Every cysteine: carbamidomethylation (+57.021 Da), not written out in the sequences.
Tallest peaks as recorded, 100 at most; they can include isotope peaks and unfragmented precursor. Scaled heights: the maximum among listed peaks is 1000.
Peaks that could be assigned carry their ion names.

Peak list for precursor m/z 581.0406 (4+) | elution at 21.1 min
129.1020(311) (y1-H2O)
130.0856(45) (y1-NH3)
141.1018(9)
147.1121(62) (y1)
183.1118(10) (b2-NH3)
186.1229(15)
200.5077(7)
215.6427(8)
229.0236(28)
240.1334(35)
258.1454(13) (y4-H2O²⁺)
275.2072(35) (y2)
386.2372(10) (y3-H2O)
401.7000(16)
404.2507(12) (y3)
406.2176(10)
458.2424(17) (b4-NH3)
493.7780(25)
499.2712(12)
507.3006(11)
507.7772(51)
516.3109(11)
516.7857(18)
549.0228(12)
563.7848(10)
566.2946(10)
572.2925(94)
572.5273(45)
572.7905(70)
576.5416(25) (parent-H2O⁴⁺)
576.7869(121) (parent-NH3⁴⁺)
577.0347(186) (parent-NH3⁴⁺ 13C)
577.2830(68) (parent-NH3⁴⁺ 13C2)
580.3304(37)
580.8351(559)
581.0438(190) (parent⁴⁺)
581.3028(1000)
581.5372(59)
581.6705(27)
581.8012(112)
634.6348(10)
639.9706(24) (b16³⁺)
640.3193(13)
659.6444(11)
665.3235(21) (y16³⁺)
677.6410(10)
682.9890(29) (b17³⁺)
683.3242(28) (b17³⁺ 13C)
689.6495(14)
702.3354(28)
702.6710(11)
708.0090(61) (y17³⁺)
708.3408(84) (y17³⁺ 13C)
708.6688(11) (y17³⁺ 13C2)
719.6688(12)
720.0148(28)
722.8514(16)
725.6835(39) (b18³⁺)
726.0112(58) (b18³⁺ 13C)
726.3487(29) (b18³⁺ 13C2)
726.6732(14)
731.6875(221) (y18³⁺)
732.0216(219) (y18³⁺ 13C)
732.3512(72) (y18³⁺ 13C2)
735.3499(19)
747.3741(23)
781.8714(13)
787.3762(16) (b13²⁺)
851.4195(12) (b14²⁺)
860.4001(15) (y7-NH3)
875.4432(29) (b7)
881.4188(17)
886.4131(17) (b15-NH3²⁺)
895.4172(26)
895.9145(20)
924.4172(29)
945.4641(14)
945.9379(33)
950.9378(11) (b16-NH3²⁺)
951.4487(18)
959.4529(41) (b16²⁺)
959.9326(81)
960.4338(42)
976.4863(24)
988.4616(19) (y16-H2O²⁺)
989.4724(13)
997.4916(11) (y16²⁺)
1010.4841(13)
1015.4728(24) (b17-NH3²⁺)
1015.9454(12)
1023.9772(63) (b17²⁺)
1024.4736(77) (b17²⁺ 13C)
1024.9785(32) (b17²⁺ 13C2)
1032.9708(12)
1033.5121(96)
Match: KAQFERDLQGRDEQSEEKK [0.99]
Monoisotopic mass: 2320.1408 Da | Precursor error: -3.2 ppm | Backbone bonds with an ion: 9 of 18 | Order taken from the database: F4-D7, L8-E13, S15-E16

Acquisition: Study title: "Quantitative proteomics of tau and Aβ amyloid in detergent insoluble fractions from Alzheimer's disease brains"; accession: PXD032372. The sample derives from Homo sapiens. Conditions of this sample: material: frontal cortex; clinical group: Alzheimer's disease. The enzyme used for digestion was Lys-N. Instrument and fragmentation method: Orbitrap Eclipse, HCD.